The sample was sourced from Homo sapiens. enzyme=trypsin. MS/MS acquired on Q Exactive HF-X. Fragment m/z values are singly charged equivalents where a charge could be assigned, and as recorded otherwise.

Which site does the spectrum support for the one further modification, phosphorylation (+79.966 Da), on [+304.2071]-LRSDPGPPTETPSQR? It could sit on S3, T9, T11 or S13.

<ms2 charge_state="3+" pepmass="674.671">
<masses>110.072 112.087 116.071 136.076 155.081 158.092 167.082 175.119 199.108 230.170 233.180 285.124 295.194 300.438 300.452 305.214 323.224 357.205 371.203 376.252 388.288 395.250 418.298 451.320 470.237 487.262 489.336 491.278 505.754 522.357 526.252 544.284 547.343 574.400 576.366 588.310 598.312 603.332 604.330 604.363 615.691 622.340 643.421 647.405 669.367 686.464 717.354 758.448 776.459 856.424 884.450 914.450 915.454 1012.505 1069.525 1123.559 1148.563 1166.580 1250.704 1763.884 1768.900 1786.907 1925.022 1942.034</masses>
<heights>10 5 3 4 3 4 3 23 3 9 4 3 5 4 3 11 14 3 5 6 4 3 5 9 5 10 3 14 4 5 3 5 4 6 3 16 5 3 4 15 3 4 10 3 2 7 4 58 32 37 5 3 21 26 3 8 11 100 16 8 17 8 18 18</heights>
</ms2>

S3 fits b4 at 856.424, y9 at 1012.505 and y11 at 1166.580; the alternative, T9, fails to. The modification must be on S3, not on T11, to fit b4 at 856.424, y9 at 1012.505 and y11 at 1166.580. Localization to S3 is in line with b4 at 856.424, y9 at 1012.505 and y11 at 1166.580; localization to S13 is not. The modification is located at S3, i.e. [+304.2071]-LRS[+79.9663]DPGPPTETPSQR.

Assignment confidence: confident
Interpreted peaks:
1166.580 → y11
758.448 → b4-H3PO4
856.424 → b4
1012.505 → y9
175.119 → y1
915.454 → y8
588.310 → y5
305.214 → cleaved tag
1148.563 → y11-H2O
487.262 → y4
643.421 → b3-H3PO4
574.400 → b2
470.237 → y4-NH3
418.298 → b1
371.203 → b3++
112.087 → Imm-R-NH3
717.354 → y6
158.092 → y1-NH3
505.754 → b6++
155.081 → internal PG
526.252 → internal PPTET
199.108 → internal PT
1069.525 → y10